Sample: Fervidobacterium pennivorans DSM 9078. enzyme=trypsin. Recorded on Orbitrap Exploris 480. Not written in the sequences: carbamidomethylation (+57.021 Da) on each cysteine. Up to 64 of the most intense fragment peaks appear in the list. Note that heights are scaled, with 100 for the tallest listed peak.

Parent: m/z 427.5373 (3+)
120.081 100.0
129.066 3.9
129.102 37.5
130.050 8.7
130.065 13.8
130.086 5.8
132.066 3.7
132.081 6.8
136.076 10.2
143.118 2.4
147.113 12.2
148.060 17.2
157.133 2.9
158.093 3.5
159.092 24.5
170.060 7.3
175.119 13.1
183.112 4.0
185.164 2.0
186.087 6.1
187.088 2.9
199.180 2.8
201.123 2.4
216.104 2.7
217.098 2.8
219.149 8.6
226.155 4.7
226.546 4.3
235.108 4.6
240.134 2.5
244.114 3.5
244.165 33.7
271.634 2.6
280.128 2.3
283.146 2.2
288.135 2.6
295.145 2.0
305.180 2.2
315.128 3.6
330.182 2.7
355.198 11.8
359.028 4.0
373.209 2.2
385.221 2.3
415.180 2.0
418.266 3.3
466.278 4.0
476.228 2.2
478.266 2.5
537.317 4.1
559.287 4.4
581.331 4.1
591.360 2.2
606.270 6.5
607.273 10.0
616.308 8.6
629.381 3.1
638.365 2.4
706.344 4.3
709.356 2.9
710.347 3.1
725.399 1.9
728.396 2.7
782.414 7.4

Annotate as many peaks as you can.
147.11 y1+ +K | 244.17 y2+ +P | 373.21 y3+ +E | 559.29 y4+ +W | 616.31 y5+ +G | 129.10 y1-H2O+ | 130.09 y1-NH3+ | 226.16 y2-H2O+ | 355.20 y3-H2O+ | 271.63 y4-NH3++ | 120.08 imm(F) | 159.09 imm(W)

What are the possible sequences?
MKEEFGWEPK, confident

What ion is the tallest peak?
m/z 120.081 is identified as imm(F), representing the immonium ion of phenylalanine.

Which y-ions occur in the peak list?
y1, y2, y3, y4 and y5.

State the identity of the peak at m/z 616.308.
The identity of the m/z 616.308 peak is y5+: the last 5 residues (GWEPK), charge 1+.

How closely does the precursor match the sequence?
Theoretical m/z = 427.5375, thus error = -0.5 ppm.